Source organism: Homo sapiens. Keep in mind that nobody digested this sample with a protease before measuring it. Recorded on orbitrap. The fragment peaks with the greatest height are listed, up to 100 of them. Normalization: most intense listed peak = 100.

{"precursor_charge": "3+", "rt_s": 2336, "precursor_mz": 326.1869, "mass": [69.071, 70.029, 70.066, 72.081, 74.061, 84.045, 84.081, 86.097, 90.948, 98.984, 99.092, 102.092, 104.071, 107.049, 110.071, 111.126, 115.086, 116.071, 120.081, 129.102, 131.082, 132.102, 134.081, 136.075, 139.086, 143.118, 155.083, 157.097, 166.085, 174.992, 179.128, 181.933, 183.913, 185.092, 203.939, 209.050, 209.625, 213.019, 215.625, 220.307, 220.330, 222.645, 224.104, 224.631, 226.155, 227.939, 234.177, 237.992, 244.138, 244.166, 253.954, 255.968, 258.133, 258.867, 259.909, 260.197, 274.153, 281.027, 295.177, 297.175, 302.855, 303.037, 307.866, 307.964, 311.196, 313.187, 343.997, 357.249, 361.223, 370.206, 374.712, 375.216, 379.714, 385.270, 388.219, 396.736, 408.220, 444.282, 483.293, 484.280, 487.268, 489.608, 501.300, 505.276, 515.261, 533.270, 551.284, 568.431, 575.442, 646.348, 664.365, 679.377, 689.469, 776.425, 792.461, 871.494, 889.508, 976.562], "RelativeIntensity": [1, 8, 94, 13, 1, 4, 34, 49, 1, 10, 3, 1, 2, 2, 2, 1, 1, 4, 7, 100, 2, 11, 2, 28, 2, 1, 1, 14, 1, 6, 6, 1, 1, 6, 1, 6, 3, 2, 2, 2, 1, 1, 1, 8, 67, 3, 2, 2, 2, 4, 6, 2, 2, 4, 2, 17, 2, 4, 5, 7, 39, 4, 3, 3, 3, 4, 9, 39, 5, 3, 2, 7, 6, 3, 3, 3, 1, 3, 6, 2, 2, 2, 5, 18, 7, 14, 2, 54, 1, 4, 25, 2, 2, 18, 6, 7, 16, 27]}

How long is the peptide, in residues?
Residue count: 9.

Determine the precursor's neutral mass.
Taking the proton mass 1.00728 off the m/z and then multiplying by 3 gives 975.539 Da.

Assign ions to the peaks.
* 132.102 = y1 +L
* 260.197 = y2 +K
* 357.249 = y3 +P
* 179.128 = y3^2+
* 444.282 = y4 +S
* 222.645 = y4^2+
* 501.300 = y5 +G
* 664.365 = y6 +Y
* 792.461 = y7 +K
* 396.736 = y7^2+
* 889.508 = y8 +P
* 297.175 = y8^3+
* 185.092 = b2 +SP
* 313.187 = b3 +K
* 157.097 = b3^2+
* 533.270 = b5 +YG
* 483.293 = y5-H2O
* 484.280 = y5-NH3
* 646.348 = y6-H2O
* 388.219 = y7-NH3^2+
* 295.177 = b3-H2O
* 515.261 = b5-H2O
* 258.133 = b5-H2O^2+
* 505.276 = a5
* 226.155 = PK internal
* 370.206 = GSPK internal
* 70.066 = imm. P
* 84.081 = imm. K-NH3
* 86.097 = imm. L/I
* 136.075 = imm. Y

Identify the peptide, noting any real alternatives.
SPKYGSPKL
Confidence in the match: 99%
Not ruled out: none